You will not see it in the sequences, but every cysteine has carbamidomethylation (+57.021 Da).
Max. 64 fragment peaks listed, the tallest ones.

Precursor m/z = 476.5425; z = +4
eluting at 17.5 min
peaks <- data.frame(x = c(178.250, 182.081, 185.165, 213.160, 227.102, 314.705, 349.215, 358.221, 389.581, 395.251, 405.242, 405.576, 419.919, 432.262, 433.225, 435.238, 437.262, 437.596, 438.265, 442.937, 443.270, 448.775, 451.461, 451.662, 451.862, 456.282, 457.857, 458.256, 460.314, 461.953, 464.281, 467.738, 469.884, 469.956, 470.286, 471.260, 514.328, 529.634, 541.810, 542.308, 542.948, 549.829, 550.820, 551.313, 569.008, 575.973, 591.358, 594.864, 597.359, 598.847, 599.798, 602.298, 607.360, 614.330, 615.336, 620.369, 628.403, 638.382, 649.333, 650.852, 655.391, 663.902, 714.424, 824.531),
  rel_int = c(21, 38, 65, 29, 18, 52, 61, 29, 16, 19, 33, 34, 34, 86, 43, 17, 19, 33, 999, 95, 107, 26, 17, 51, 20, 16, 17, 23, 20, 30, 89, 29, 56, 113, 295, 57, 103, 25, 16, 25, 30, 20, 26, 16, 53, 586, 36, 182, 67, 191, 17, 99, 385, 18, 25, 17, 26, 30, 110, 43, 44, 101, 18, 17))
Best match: VVARKGPPPASKSPAISKL (0.90)
Chemical formula: C86H151N25O23; Theoretical neutral mass: 1902.1415 Da; Precursor mass error: -0.3 ppm; Intensity explained: 14%; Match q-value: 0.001; Precursor neutral mass: 1902.141 Da
Annotated peaks:
460.314  y4
628.403  y6
314.705  y6++
358.221  y7++
549.829  y11++
569.008  y17+++
594.864  b12++
638.382  b13++
591.358  b18+++
514.328  y5-NH3
349.215  y7-H2O++
443.270  b9-NH3++

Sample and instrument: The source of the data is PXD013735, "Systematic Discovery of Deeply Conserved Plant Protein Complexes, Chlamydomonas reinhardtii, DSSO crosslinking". The sample was prepared from Chlamydomonas reinhardtii. Conditions of this sample: run type: fraction series; strain: UTEX 90; material: whole-cell native extract; treatment: DSSO crosslinking (0.5 mM, 1 hour); extract: size exclusion chromatography fraction of native extract; fraction: SEC fraction 15. The proteins underwent chymotrypsin digestion. Acquisition details: instrument Orbitrap Fusion Lumos, fragmentation CID.